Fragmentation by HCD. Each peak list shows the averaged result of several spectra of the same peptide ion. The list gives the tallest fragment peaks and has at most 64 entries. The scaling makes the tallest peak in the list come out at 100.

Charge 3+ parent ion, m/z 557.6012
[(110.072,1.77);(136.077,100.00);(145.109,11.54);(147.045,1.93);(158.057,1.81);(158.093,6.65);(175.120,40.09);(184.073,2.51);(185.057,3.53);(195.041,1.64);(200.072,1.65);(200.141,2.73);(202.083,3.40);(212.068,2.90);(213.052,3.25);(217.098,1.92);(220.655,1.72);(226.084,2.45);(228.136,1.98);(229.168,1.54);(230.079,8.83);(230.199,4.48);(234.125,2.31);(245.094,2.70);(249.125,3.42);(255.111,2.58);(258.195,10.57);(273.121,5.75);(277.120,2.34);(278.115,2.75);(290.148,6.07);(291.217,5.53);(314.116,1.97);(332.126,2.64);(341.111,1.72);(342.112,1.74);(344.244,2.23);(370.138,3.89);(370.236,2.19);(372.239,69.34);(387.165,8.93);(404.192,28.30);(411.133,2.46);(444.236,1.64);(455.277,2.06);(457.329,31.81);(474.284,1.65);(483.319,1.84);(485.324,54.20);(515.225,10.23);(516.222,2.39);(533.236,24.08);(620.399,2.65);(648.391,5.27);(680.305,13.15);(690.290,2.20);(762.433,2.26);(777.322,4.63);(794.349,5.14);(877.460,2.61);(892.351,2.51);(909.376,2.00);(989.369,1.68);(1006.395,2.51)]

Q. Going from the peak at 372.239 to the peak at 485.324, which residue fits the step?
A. The observed gap, 113.085, agrees with the residue mass of leucine or isoleucine (L/I), 113.084.

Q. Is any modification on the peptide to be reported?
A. Yes. Present: an iTRAQ 4-plex tag on the N-terminus.

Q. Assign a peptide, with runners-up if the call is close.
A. (+144.10)-INIYNDNFENDR
Assignment confidence: confident, 99%

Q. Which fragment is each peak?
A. y1 at 175.120 | y2 at 290.148 | y3 at 404.192 | y4 at 533.236 | y5 at 680.305 | y6 at 794.349 | y7 at 909.376 | b1 at 258.195 | b2 at 372.239 | b3 at 485.324 | b4 at 648.391 | b5 at 762.433 | b6 at 877.460 | y1-17 at 158.093 | y2-17 at 273.121 | y3-17 at 387.165 | y4-18 at 515.225 | y6-17 at 777.322 | y7-17 at 892.351 | y8-17 at 1006.395 | a1 at 230.199 | a2 at 344.244 | a3 at 457.329 | a4 at 620.399 | NI-28 internal at 200.141 | ND-28 internal at 202.083 | NI internal at 228.136 | ND internal at 230.079 | FE-28 internal at 249.125 | FE internal at 277.120 | YN internal at 278.115 | imm Y at 136.077 | whole tag at 145.109 | y4-18 isotope at 516.222

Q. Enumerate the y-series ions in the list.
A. y1, y2, y3, y4, y5, y6 and y7.